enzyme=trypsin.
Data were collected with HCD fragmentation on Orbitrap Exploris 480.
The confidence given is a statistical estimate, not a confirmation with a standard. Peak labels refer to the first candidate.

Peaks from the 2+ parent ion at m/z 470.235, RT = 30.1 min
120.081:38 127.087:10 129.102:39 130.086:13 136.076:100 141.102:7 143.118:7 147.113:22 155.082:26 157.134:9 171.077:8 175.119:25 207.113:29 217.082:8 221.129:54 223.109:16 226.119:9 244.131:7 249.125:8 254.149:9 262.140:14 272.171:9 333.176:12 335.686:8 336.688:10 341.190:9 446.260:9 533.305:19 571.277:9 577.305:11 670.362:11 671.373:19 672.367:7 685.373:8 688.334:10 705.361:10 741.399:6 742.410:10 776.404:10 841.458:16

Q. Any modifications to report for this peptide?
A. No modification to report.

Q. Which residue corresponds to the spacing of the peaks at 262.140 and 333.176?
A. A gap of 71.036 fits alanine (A), residue mass 71.037.

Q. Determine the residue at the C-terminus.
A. Lysine, written K.

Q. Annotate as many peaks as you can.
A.
147.11	y1+ +K
262.14	y2+ +D
333.18	y3+ +A
446.26	y4+ +L
577.31	y5+ +M
705.36	y6+ +Q
776.40	y7+ +A
129.10	y1-H2O+
130.09	y1-NH3+
244.13	y2-H2O+
688.33	y6-NH3+
207.11	a2+
136.08	Imm-Y

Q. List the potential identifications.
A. YAQMLADK
Confidence: secure, 99%